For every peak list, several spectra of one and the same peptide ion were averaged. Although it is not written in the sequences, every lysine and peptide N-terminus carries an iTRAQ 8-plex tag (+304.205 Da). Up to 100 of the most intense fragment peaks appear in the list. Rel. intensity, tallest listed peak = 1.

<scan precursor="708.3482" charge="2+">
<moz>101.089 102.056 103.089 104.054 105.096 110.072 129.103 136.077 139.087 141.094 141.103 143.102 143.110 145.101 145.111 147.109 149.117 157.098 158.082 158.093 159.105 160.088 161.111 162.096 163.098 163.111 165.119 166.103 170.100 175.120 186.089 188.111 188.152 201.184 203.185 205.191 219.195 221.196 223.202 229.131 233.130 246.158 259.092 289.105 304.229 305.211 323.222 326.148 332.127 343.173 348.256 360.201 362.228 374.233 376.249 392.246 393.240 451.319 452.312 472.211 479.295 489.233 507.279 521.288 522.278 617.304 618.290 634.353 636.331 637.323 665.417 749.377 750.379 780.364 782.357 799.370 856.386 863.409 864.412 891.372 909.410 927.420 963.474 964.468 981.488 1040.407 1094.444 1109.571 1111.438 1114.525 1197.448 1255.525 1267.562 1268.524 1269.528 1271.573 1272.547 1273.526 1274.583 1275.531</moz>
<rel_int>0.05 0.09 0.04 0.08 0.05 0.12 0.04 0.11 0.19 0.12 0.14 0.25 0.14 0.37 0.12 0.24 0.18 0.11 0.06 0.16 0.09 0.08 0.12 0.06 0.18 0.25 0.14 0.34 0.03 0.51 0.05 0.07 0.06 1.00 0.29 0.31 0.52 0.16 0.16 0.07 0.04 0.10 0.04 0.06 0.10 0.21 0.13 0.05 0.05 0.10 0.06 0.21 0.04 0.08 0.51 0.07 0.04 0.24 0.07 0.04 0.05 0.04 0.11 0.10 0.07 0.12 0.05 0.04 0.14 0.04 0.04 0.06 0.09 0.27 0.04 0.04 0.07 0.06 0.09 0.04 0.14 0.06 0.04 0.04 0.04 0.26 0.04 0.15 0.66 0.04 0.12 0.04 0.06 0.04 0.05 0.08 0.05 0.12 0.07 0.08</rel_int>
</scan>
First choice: AMEYGAENAR (confidence 0.99)
Formula: C52[13C]7H94N17[15N]O20S | Calculated monoisotopic mass: 1414.6818 Da | Protein: Argininosuccinate synthase (argG, P0A6E4) | Location: 60-69 | Residues the ladder does not order: none
Explained peaks: 175.120 is y1+, 246.158 is y2+, 360.201 is y3+, 489.233 is y4+, 617.304 is y6+, 780.364 is y7+, 909.410 is y8+, 1040.407 is y9+, 376.249 is b1+, 507.279 is b2+, 636.331 is b3+, 799.370 is b4+, 856.386 is b5+, 927.420 is b6+, 158.093 is y1-NH3+, 229.131 is y2-NH3+, 343.173 is y3-NH3+, 472.211 is y4-NH3+, 891.372 is y8-H2O+, 348.256 is a1+, 479.295 is a2+, 102.056 is E immonium, 104.054 is M immonium, 136.077 is Y immonium, 305.211 is intact tag

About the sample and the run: The origin of the sample is Escherichia coli. Fragmentation technique: HCD.